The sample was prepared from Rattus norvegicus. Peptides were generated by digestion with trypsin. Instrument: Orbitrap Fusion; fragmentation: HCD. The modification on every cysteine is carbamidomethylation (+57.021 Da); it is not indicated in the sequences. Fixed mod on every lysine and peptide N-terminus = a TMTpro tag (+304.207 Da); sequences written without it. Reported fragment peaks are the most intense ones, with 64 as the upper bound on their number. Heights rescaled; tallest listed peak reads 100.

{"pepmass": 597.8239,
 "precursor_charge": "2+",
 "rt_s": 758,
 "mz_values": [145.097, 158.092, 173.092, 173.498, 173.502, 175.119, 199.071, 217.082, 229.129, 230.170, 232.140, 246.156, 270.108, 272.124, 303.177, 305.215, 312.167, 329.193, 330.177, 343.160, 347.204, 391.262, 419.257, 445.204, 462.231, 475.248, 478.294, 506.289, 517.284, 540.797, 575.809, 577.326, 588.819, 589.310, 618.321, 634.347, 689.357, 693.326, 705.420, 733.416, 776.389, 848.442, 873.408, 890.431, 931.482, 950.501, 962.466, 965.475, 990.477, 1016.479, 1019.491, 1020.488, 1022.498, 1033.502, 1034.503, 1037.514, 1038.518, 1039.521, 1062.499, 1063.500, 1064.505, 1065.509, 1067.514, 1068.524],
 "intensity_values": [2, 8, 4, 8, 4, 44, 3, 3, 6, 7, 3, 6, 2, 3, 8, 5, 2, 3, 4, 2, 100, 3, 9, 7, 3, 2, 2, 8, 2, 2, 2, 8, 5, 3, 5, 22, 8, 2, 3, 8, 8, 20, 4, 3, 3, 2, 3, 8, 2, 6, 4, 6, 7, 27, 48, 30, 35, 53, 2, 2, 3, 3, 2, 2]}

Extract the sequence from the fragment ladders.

At charge 2+, a precursor m/z of 597.8239 gives a neutral mass of 1193.633 Da.

The y ions, taken from the C-terminus, build up from water plus a proton (19.018):
y1 175.119: +156.101 = R
y2 246.156: +71.037 = A
y3 347.204: +101.048 = T
y4 462.231: +115.027 = D
y? 618.321: +156.090 = maybe R, or G + V; order not shown
y? 689.357: +71.036 = A
y? 776.389: +87.032 = S
Remainder from the last y ion to MH+: 418.25 = N with the terminal +304.21

The b series goes from the N-terminus, and its starting value is a proton (1.007):
b1 419.257: +418.250 = N with the terminal +304.21
b2 506.289: +87.032 = S
b3 577.326: +71.037 = A
b4 634.347: +57.021 = G
b5 733.416: +99.069 = V
b6 848.442: +115.026 = D
Last b ion to MH+ minus water: 328.19 = a stretch of undetermined residues

The peptide in the match is NSAGVDTAR, at 1193.633 Da by calculation.

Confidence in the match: confident, 99%
Peak assignments:
mz,ion
145.097,int(TA-CO)
158.092,y1-NH3
173.092,int(TA)
175.119,y1
199.071,int(DT-H2O)
217.082,int(DT)
229.129,y2-NH3
246.156,y2
272.124,int(GVD)
305.215,intact tag
329.193,y3-H2O
330.177,y3-NH3
343.160,int(AGVD)
347.204,y3
391.262,a1
419.257,b1
445.204,y4-NH3
462.231,y4
478.294,a2
506.289,b2
577.326,b3
588.819,prec-H2O++
589.310,prec-NH3++
618.321,y6
634.347,b4
689.357,y7
705.420,a5
733.416,b5
776.389,y8
848.442,b6
931.482,b7-H2O